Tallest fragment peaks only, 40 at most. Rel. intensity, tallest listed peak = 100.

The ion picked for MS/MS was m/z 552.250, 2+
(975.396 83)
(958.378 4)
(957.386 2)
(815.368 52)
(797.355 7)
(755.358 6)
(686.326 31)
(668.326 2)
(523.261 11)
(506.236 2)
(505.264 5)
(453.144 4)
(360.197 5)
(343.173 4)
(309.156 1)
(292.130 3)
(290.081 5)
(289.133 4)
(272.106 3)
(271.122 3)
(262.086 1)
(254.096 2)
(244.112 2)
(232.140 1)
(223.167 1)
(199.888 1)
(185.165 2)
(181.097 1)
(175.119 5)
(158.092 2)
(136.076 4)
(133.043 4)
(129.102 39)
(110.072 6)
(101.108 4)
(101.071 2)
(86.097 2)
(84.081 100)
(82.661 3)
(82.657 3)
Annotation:
  175.119 y1 +R
  232.140 y2 +G
  360.197 y3 +Q
  523.261 y4 +Y
  686.326 y5 +Y
  815.368 y6 +E
  975.396 y7 +C[Carbamidomethyl]
  289.133 b2 +KC[Carbamidomethyl]
  158.092 y1-NH3
  343.173 y3-NH3
  506.236 y4-NH3
  797.355 y6-H2O
  957.386 y7-H2O
  958.378 y7-NH3
  271.122 b2-H2O
  272.106 b2-NH3
  101.108 a1
  262.086 C[Carbamidomethyl]E-CO internal
  290.081 C[Carbamidomethyl]E internal
  292.130 YQ internal
  453.144 C[Carbamidomethyl]EY internal
  84.081 K-NH3 immonium
  101.071 Q immonium
  133.043 C(cam) immonium
  136.076 Y immonium
What it could be:
1. KC[Carbamidomethyl]EYYQGR, confident, 99%
Modifications: carbamidomethylation on C2; Matched intensity: 82%; Bond coverage: 7 of 7; Precursor neutral mass: 1102.485 Da; Residues whose order the peaks leave open: none

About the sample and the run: The specimen is from Schistosoma mansoni. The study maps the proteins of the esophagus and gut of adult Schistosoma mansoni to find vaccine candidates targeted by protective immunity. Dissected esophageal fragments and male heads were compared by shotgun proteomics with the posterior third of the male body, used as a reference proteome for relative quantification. Sample conditions: material: esophageal fragment; time: adult, 45 days after mouse infection. Proteolysis was carried out with trypsin.